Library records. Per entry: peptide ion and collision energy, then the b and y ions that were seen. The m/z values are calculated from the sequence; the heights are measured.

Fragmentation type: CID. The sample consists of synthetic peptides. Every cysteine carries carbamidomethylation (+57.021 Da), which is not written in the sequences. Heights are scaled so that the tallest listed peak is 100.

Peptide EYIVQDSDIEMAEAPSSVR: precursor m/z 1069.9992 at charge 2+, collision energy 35
361.219	2 y3
406.197	1 b3
448.251	2 y4
474.234	1 y9 2+
505.266	8 b4
545.304	100 y5
616.341	86 y6
633.324	3 b5
745.384	38 y7
748.351	11 b6
816.421	45 y8
817.870	27 y15 2+
835.383	5 b7
867.404	3 y16 2+
947.461	21 y9
950.410	8 b8
1063.494	1 b9
1076.504	10 y10
1189.588	7 y11
1192.537	12 b10
1304.615	7 y12
1323.577	9 b11
1391.647	8 y13
1394.614	10 b12
1506.674	9 y14
1523.657	17 b13
1594.694	30 b14
1691.747	1 b15
1733.801	2 y16
1865.811	1 b17
1964.879	1 b18

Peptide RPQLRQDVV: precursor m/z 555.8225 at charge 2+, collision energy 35
217.155	1 y2
248.156	1 b4 2+
254.161	3 b2
326.206	3 b5 2+
332.182	1 y3
365.216	1 y6 2+
382.220	1 b3
390.235	3 b6 2+
429.246	1 y7 2+
447.749	100 b7 2+
460.240	1 y4
477.772	2 y8 2+
495.304	2 b4
497.283	9 b8 2+
616.341	1 y5
651.405	1 b5
729.425	1 y6
779.464	1 b6
857.484	1 y7
954.537	6 y8
993.559	1 b8

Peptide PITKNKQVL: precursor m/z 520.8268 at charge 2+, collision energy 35
211.144	15 b2
231.170	6 y2
244.166	1 y4 2+
277.668	1 b5 2+
312.192	7 b3
341.716	5 b6 2+
359.229	2 y3
365.235	1 y6 2+
405.745	11 b7 2+
415.758	11 y7 2+
440.287	5 b4
455.279	100 b8 2+
472.300	6 y8 2+
487.324	2 y4
554.330	2 b5
601.367	7 y5
682.425	11 b6
729.462	7 y6
810.483	8 b7
830.509	39 y7
909.552	1 b8
943.594	2 y8

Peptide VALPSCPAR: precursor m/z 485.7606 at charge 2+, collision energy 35
171.113	14 b2
175.119	4 y1
246.156	1 y2
252.123	1 y4 2+
284.197	29 b3
343.209	3 y3
344.166	50 y6 2+
400.708	51 y7 2+
436.226	3 y8 2+
468.282	30 b5
503.239	2 y4
590.271	4 y5
628.312	4 b6
687.324	100 y6
725.365	1 b7
796.402	12 b8
800.408	8 y7
871.445	1 y8

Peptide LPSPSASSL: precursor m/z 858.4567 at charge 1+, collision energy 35
298.176	2 b3
306.166	1 y3
377.203	4 y4
395.229	2 b4
464.235	4 y5
482.261	4 b5
553.298	17 b6
561.288	100 y6
640.330	14 b7
648.320	24 y7
727.362	13 b8
745.373	35 y8